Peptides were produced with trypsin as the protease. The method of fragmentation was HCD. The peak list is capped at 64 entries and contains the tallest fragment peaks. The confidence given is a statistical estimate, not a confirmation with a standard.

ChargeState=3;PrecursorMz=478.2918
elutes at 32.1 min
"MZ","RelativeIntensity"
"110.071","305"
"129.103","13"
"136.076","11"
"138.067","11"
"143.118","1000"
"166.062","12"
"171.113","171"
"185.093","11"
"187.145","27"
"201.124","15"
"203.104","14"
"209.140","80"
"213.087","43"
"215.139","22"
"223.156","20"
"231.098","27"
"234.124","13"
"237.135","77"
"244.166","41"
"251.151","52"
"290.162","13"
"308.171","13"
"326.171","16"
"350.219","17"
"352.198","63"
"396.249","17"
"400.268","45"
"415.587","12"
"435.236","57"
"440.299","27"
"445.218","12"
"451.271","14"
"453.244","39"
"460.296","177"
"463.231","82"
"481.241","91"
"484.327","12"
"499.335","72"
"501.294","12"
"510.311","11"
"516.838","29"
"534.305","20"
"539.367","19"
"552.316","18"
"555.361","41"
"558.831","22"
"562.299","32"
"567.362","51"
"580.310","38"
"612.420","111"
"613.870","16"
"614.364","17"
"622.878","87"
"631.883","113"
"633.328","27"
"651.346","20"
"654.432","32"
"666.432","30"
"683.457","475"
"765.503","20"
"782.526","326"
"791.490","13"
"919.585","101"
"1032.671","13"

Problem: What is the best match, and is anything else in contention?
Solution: GLETLHVALVRPK
Confidence: 0.99
Runners-up: nothing close

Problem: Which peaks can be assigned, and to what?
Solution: 244.166 = y_2 | 400.268 = y_3 | 499.335 = y_4 | 612.420 = y_5 | 683.457 = y_6 | 782.526 = y_7 | 919.585 = y_8 | 460.296 = y_8++ | 1032.671 = y_9 | 516.838 = y_9++ | 567.362 = y_10++ | 631.883 = y_11++ | 171.113 = b_2 | 651.346 = b_6 | 129.103 = y_1-H2O | 666.432 = y_6-NH3 | 765.503 = y_7-NH3 | 622.878 = y_11-H2O++ | 143.118 = a_2 | 187.145 = internal TL-CO | 203.104 = internal ET-CO | 209.140 = internal HV-CO | 213.087 = internal ET-H2O | 215.139 = internal TL | 223.156 = internal LH-CO | 231.098 = internal ET | 237.135 = internal HV | 251.151 = internal LH | 308.171 = internal HVA | 350.219 = internal LHV | 352.198 = internal TLH | 440.299 = internal ALVR | 481.241 = internal ETLH | 110.071 = imm. H